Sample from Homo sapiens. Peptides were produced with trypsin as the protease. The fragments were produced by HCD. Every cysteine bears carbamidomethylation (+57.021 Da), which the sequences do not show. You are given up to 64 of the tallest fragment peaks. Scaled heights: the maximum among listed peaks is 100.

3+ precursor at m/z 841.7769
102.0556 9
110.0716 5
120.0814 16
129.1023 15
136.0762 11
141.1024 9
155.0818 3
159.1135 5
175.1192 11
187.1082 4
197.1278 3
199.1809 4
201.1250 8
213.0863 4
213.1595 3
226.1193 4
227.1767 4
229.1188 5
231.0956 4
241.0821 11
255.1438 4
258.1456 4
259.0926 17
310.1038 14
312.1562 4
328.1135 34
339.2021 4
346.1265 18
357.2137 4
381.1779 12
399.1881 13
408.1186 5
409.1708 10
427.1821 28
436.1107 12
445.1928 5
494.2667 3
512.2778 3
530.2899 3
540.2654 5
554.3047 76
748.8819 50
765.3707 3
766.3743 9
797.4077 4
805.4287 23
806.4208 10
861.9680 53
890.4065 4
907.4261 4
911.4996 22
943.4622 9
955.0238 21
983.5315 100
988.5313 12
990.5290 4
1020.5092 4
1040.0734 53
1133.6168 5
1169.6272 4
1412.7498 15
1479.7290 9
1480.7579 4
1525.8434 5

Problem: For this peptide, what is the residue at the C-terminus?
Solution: R (arginine).

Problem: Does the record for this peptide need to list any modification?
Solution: No, nothing to report.

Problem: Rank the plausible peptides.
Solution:
#1 EESVLGSVLLPSYNIRPDGPGAPR: almost certain, 99%

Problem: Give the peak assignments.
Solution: 175.12: y1 | 554.30: y6 | 766.37: y8 | 748.88: y14++ | 805.43: y15++ | 861.97: y16++ | 911.50: y17++ | 955.02: y18++ | 983.53: y19++ | 1040.07: y20++ | 259.09: b2 | 346.13: b3 | 445.19: b4 | 255.14: y2-NH3 | 1479.73: y14-NH3 | 241.08: b2-H2O | 328.11: b3-H2O | 427.18: b4-H2O | 540.27: b5-H2O | 102.06: a1 | 231.10: a2 | 155.08: int GP | 159.11: int SV-CO | 187.11: int SV | 199.18: int LL-CO | 213.09: int PD | 213.16: int VL | 226.12: int PGA | 227.18: int LL | 258.15: int LGS | 357.21: int SVLG | 136.08: imm. Y

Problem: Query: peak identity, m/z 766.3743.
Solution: At m/z 766.3743 the ion is y8, which denotes the last 8 residues (PDGPGAPR), charge 1+.

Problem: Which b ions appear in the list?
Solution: b2, b3 and b4.

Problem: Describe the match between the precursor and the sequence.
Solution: Since the calculated m/z is 841.7782, the error works out to -1.6 ppm.

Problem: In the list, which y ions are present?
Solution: y1, y6, y8, y14, y15, y16, y17, y18, y19 and y20.